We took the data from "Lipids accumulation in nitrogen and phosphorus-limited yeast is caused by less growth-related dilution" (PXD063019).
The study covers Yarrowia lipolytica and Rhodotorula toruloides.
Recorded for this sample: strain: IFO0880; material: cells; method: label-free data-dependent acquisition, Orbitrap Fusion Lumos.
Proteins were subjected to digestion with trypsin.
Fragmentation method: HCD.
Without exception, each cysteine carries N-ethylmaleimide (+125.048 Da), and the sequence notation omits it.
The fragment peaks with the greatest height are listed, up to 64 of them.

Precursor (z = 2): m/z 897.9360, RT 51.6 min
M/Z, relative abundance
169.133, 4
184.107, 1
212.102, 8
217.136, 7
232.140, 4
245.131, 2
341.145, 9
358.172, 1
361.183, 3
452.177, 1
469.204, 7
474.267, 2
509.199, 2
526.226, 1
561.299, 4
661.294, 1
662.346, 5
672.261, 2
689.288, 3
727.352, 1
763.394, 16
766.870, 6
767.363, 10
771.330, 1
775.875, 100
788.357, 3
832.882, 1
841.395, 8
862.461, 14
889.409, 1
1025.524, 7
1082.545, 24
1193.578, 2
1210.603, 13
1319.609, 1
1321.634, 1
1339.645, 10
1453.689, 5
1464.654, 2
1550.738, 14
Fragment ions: 184.107 is PN-CO internal, 212.102 is PN internal, 217.136 is a2, 232.140 is y2, 245.131 is b2, 341.145 is PNE internal, 361.183 is y3, 469.204 is PNEQ internal, 474.267 is y4, 526.226 is PNEQG internal, 561.299 is y5, 662.346 is y6, 689.288 is PNEQGY internal, 727.352 is y13++, 763.394 is y7, 766.870 is y14-H2O++, 767.363 is y14-NH3++, 775.875 is y14++, 832.882 is y15-NH3++, 841.395 is y15++, 862.461 is y8, 1025.524 is y9, 1082.545 is y10, 1193.578 is y11-NH3, 1210.603 is y11, 1339.645 is y12, 1453.689 is y13, 1550.738 is y14
Best candidate: IMPNEQGYVTTSIEGR, probability 0.99
Modified residues: none
Chemical formula: C76H123N21O27S
Calculated mass: 1793.8618 Da
Bond coverage: 14 of 15
Observed mass: 1793.857 Da